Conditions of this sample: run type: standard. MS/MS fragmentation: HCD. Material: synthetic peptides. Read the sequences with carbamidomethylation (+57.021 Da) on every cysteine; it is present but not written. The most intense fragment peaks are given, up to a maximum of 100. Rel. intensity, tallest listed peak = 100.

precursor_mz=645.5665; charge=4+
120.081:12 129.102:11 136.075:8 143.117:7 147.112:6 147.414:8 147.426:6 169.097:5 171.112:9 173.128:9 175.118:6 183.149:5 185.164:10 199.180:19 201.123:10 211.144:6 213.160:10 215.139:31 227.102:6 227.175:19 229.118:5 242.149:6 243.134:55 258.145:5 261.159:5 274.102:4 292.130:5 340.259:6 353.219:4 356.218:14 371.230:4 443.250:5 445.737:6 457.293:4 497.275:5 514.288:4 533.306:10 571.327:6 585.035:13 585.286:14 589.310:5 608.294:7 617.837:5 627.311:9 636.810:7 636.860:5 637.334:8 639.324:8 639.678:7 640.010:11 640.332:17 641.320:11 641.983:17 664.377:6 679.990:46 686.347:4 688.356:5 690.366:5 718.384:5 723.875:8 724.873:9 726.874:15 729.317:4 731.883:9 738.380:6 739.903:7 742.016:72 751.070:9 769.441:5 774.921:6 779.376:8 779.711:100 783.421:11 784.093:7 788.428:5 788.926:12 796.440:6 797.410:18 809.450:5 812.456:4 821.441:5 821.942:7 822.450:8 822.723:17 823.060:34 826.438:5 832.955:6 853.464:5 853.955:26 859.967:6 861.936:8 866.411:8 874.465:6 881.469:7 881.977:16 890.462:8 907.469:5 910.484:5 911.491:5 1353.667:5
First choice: LELWDTSGQGRFCTIFRSYSR (fairly high, 90%)
Molecular formula: C114H171N33O34S
Matched intensity: 41%
Bond coverage: 5 of 20
Order taken from the database: D5-S20
Annotated peaks: 120.081 is Imm-F | 136.075 is Imm-Y | 175.118 is y1 | 215.139 is a2 | 243.134 is b2 | 356.218 is b3 | 585.035 is y19^4 | 585.286 is y19^4 iso1 | 679.990 is y17^3 | 742.016 is y18^3 | 779.711 is y19^3 | 797.410 is y6-18 | 822.723 is y20^3 | 823.060 is y20^3 iso1 | 910.484 is y7-18 | 911.491 is y7-18 iso1